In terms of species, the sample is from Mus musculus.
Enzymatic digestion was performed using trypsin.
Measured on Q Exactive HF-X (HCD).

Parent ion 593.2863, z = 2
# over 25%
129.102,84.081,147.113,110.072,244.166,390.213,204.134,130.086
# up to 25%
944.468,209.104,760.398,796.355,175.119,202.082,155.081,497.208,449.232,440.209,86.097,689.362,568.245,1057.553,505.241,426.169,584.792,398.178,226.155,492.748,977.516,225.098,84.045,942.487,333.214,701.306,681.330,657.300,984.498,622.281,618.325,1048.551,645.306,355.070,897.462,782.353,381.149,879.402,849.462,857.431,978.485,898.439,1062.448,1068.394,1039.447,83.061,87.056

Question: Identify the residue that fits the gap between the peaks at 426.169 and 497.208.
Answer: Gap of 71.039 observed, consistent with residue mass 71.037 for alanine (A).

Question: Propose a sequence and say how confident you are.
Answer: SNSHAAIDWGK
Estimated confidence: 99%
Runners-up: none close

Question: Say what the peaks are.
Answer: K-NH3 immonium 84.081, L/I immonium 86.097, N immonium 87.056, H immonium 110.072, y1-H2O 129.102, y1-NH3 130.086, y1 147.113, b2 202.082, y2 204.134, int(HA) 209.104, int(SH) 225.098, y3 390.213, a4 398.178, b4 426.169, y8++ 449.232, y9++ 492.748, b5 497.208, y4 505.241, b6 568.245, y5 618.325, b7 681.330, y6 689.362, y7 760.398, b8 796.355, y8 897.462, y9 984.498
Probably mixed in: KLSGDLEAGAPK (2+, m/z 593.33): y2 244.166, y9 857.431, b10 942.487, y10 944.468, y11 1057.553